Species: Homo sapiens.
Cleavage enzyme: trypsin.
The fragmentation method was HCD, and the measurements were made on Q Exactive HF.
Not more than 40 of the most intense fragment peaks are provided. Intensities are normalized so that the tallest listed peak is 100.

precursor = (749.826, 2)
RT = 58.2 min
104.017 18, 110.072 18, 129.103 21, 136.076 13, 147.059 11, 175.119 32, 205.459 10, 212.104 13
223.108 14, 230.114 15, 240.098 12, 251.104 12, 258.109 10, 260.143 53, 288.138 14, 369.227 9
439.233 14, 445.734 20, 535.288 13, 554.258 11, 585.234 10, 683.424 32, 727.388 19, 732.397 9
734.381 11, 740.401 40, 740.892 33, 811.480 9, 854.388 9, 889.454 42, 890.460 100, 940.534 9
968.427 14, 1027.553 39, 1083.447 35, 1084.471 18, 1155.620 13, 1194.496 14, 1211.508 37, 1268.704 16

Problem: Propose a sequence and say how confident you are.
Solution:
1) C(+71.04)LQDNNWDYTR | confident, 99%

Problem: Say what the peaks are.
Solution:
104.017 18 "?", 110.072 18 "?", 129.103 21 "?", 136.076 13 "imm(Y)", 147.059 11 "a(1)", 175.119 32 "y(1)", 205.459 10 "?", 212.104 13 "?"
223.108 14 "?", 230.114 15 "?", 240.098 12 "?", 251.104 12 "?", 258.109 10 "?", 260.143 53 "a(2)", 288.138 14 "b(2)", 369.227 9 "?"
439.233 14 "y(3)", 445.734 20 "?", 535.288 13 "?", 554.258 11 "y(4)", 585.234 10 "?", 683.424 32 "?", 727.388 19 "?", 732.397 9 "?"
734.381 11 "?", 740.401 40 "?", 740.892 33 "?", 811.480 9 "?", 854.388 9 "y(6)", 889.454 42 "?", 890.460 100 "?", 940.534 9 "?"
968.427 14 "y(7)", 1027.553 39 "?", 1083.447 35 "y(8)", 1084.471 18 "?", 1155.620 13 "?", 1194.496 14 "y(9)-NH3", 1211.508 37 "y(9)", 1268.704 16 "?"

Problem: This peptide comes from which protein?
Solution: Nuclear RNA export factor 1 (NXF1, Q9UBU9), residues 588 to 598.